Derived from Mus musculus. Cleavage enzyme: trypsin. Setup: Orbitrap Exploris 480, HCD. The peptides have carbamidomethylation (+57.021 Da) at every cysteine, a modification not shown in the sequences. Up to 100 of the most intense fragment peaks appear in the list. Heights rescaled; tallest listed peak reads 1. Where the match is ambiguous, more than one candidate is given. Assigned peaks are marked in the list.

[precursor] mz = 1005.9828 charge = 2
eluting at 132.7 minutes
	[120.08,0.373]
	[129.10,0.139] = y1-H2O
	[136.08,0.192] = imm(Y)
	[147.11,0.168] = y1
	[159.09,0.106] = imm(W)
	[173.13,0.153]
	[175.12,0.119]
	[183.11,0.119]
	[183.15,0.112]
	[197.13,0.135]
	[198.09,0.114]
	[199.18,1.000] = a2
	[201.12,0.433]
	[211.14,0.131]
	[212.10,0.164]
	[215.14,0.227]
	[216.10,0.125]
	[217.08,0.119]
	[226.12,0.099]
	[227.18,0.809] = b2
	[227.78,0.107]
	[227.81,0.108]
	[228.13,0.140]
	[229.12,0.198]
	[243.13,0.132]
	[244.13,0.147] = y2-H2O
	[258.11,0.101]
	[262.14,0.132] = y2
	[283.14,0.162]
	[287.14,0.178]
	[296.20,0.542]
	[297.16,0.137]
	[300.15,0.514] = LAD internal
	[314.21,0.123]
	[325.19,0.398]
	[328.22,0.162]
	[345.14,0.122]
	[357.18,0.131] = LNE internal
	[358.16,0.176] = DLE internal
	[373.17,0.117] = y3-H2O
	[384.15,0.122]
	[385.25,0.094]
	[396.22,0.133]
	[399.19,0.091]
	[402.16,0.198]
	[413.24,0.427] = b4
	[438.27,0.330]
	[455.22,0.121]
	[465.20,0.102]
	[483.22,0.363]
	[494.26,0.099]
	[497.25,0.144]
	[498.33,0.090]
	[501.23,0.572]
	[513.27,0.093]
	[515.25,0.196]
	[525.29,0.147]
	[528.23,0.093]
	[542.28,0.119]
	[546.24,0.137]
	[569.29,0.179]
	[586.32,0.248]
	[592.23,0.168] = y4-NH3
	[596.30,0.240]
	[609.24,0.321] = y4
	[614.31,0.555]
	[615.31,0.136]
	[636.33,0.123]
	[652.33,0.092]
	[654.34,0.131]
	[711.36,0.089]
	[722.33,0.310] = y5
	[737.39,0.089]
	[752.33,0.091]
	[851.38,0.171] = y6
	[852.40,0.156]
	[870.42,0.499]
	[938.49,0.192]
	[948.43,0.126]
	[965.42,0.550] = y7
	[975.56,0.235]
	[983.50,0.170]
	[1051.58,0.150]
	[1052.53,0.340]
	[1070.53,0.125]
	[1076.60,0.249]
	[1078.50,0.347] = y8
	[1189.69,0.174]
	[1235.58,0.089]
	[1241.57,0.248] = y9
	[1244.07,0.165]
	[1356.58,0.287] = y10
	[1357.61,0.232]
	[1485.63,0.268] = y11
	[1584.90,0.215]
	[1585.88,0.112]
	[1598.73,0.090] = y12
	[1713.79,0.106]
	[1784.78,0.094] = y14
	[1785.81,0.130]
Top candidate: ILADLEDYLNELW[Dioxidation]EDK - very likely, 90%
Elemental formula: C90H135N19O33 | Calculated mass: 2009.9470 Da | Explained intensity: 34% | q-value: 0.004 | Protein match: Eukaryotic translation initiation factor 3 subunit C (Eif3c, Q8R1B4) | Location: 109-124 | Observed mass: 2009.951 Da | Order taken from the database: A3-D4, W13-E14